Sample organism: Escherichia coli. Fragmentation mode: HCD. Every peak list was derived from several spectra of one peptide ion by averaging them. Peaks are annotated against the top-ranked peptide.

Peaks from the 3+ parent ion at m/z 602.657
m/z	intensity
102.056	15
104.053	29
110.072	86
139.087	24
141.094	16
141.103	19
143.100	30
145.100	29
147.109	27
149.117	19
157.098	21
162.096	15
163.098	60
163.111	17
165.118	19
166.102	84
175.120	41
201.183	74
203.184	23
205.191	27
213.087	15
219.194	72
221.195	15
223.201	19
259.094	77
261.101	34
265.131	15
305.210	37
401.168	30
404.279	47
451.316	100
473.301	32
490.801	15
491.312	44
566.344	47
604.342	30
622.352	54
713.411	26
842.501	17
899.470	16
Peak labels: 451.316 -> y1, 566.344 -> y2, 713.411 -> y3, 899.470 -> y5, 404.279 -> b1, 491.312 -> b2, 622.352 -> b3, 473.301 -> b2-H2O, 604.342 -> b3-H2O, 401.168 -> internal PSTD, 104.053 -> imm(M), 305.210 -> cleaved tag
Candidate sequences: {"(+304.21)-VSMPSTDAFDK(+304.21)": 0.99}
PTMs: an iTRAQ 8-plex tag on the N-terminus and an iTRAQ 8-plex tag on K11
Theoretical neutral mass: 1804.9491 Da
Explained intensity: 35%
Bonds covered: 7 of 10
Species: Escherichia coli
Order taken from the database: P4-T6, D7-A8